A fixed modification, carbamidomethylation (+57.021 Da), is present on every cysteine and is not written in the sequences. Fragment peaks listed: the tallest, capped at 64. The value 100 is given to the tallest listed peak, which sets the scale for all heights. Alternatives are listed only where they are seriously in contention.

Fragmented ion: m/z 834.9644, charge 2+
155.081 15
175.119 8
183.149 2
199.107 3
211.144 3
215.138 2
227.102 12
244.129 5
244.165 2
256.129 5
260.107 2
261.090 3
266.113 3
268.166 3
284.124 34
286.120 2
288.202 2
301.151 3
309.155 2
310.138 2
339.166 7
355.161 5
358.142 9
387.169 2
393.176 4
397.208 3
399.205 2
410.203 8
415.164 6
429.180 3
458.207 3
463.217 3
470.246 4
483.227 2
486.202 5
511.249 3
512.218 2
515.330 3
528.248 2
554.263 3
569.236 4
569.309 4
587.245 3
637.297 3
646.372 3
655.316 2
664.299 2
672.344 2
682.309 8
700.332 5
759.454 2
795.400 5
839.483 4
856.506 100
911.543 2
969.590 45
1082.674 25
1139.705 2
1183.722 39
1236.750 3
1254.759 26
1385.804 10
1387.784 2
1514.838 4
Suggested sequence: GPEMATLLPLMQVIR 0.99
PTMs: none; Formula: C74H129N19O20S2; Monoisotopic mass: 1667.9103 Da; Matched intensity: 83%; Cleavages seen: 12 of 14; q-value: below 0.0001; Measured neutral mass: 1667.914 Da; Residues whose order the peaks leave open: G1-P2, Q12-V13
Identified fragments: 155.081 = b2 | 175.119 = y1 | 183.149 = int(LP-28) | 199.107 = int(PE-28) | 211.144 = int(LP) | 215.138 = int(TL) | 227.102 = int(PE) | 256.129 = a3 | 260.107 = int(MQ) | 261.090 = int(EM) | 266.113 = b3-18 | 284.124 = b3 | 288.202 = y2 | 358.142 = int(PEM) | 387.169 = a4 | 415.164 = b4 | 429.180 = int(PEMA) | 458.207 = a5 | 470.246 = int(PLMQ) | 486.202 = b5 | 515.330 = y4 | 569.236 = b6-18 | 569.309 = int(PLMQV) | 587.245 = b6 | 646.372 = y5 | 700.332 = b7 | 759.454 = y6 | 795.400 = b8-18 | 839.483 = y7-17 | 856.506 = y7 | 969.590 = y8 | 1082.674 = y9 | 1183.722 = y10 | 1236.750 = y11-18 | 1254.759 = y11 | 1385.804 = y12 | 1514.838 = y13

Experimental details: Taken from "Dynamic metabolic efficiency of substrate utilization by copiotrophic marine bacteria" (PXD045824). The study covers Alteromonas macleodii and Ruegeria pomeroyi DSS-3. Recorded for this sample: strain: DSS-3; material: cells; medium: glucose + acetate. Proteins were cut into peptides with trypsin. Tandem mass spectra were obtained on Orbitrap Fusion.